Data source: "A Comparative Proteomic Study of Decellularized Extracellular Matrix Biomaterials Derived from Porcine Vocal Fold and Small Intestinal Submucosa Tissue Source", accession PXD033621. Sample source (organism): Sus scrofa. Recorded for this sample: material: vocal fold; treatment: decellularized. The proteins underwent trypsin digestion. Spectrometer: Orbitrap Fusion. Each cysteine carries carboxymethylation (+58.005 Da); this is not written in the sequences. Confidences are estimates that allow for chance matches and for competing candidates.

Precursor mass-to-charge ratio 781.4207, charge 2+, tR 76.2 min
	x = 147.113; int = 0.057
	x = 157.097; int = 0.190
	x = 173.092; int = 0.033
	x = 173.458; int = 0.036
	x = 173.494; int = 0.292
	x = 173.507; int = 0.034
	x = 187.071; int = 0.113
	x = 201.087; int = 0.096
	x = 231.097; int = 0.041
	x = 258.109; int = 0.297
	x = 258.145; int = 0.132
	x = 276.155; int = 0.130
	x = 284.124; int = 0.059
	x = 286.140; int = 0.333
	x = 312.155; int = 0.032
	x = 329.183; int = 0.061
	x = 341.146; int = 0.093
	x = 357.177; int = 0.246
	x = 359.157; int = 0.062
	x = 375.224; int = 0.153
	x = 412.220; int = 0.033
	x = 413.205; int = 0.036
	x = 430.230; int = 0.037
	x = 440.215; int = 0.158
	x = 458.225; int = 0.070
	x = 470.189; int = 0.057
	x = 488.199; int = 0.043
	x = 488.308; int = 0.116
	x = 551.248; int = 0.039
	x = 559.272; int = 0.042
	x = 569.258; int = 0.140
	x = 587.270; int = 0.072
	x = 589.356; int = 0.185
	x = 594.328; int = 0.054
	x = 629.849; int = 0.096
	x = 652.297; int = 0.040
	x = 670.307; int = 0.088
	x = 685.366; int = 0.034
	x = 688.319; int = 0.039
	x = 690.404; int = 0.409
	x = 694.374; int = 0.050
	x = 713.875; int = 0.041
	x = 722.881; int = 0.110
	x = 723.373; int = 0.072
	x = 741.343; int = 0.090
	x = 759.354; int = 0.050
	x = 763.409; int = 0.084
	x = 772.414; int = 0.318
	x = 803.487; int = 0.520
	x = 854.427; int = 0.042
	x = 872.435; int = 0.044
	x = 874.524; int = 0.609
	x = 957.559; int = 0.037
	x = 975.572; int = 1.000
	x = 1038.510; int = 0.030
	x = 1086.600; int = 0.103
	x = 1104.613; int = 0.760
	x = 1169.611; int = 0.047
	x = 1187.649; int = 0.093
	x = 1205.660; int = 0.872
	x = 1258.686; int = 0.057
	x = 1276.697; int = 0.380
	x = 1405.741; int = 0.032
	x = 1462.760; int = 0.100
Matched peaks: 147.113: y1, 157.097: b2, 173.092: internal AT, 187.071: internal GE, 201.087: internal EA, 231.097: internal TE, 258.109: internal GEA, 258.145: a3, 276.155: y2, 286.140: b3, 329.183: a4, 357.177: b4, 359.157: internal GEAT, 375.224: y3, 430.230: a5, 440.215: b5-H2O, 458.225: b5, 488.308: y4, 559.272: a6, 569.258: b6-H2O, 587.270: b6, 589.356: y5, 594.328: y11-H2O^2, 629.849: y12-H2O^2, 670.307: b7-H2O, 688.319: b7, 690.404: y6, 694.374: y13-H2O^2, 722.881: y14-H2O^2, 723.373: y14-NH3^2, 741.343: b8-H2O, 759.354: b8, 772.414: precursor-H2O^2, 803.487: y7, 854.427: b9-H2O, 872.435: b9, 874.524: y8, 957.559: y9-H2O, 975.572: y9, 1086.600: y10-H2O, 1104.613: y10, 1169.611: b12-H2O, 1187.649: y11-H2O, 1205.660: y11, 1258.686: y12-H2O, 1276.697: y12, 1405.741: y13, 1462.760: y14
Match: VGEATETALTTLVEK - 99%
Mods: none | Monoisotopic mass: 1560.8247 Da | Explained intensity: 90% | Bonds covered: 14 of 14 | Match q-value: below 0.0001 | Residues the ladder does not order: none